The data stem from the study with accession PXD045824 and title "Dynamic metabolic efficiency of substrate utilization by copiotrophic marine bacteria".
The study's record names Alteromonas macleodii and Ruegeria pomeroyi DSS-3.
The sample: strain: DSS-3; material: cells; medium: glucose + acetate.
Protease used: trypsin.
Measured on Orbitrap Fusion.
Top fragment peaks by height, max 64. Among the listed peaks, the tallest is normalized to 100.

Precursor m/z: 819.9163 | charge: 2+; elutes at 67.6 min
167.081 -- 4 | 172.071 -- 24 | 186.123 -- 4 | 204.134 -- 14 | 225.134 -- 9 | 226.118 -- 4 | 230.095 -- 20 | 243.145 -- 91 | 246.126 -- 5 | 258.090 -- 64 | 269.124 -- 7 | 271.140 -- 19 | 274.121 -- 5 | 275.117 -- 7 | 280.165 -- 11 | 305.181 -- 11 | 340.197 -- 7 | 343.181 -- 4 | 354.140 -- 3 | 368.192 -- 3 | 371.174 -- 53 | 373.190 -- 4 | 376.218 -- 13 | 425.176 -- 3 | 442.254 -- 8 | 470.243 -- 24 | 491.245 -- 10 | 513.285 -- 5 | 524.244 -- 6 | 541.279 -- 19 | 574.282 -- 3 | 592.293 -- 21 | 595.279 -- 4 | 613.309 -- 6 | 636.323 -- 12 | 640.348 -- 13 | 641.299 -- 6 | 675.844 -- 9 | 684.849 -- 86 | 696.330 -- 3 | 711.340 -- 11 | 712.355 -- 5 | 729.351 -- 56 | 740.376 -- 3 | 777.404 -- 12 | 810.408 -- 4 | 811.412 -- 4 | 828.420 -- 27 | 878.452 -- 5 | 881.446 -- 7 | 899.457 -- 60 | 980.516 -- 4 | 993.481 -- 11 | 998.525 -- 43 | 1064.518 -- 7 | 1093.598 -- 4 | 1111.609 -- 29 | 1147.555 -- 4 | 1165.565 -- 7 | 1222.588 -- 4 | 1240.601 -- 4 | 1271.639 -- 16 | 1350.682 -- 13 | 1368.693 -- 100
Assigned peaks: 1368.693 is y13 | 243.145 is a4 | 684.849 is y13^2+ | 258.090 is internal PC[Carbamidomethyl] | 899.457 is y9 | 729.351 is y7 | 371.174 is internal PC[Carbamidomethyl]L | 998.525 is y10 | 1111.609 is y11 | 828.420 is y8 | 172.071 is b3 | 470.243 is internal VPC[Carbamidomethyl]L | 592.293 is y6 | 230.095 is internal PC[Carbamidomethyl]-28 | 541.279 is internal PC[Carbamidomethyl]LVA | 271.140 is b4 | 1271.639 is y12 | 204.134 is y2 | 376.218 is y4 | 1350.682 is y13-18 | 640.348 is internal PC[Carbamidomethyl]LVAV | 636.323 is y12^2+ | 711.340 is y7-18 | 305.181 is y3 | 491.245 is y5 | 675.844 is y13-18^2+ | 340.197 is a5 | 881.446 is y9-18 | 274.121 is internal C[Carbamidomethyl]L | 246.126 is internal C[Carbamidomethyl]L-28 | 186.123 is y2-18 | 811.412 is b9 | 980.516 is y10-18 | 810.408 is y8-18 | 373.190 is internal C[Carbamidomethyl]LV | 1093.598 is y11-18 | 574.282 is y6-18 | 354.140 is internal HTD | 368.192 is b5 | 740.376 is b8 | 425.176 is internal HTDA
Top candidate: GGGVPC[Carbamidomethyl]LVAVHTDATGK, probability 0.99
Calculated monoisotopic mass: 1637.8195 Da; Precursor mass error: -0.9 ppm; Explained intensity: 87%; From protein: Ketol-acid reductoisomerase (NADP(+)) (ilvC, Q5LTP7); Residues: 144-160; Taxon: Ruegeria pomeroyi; Measured neutral mass: 1637.818 Da; Stretches of unproven order: G16-K17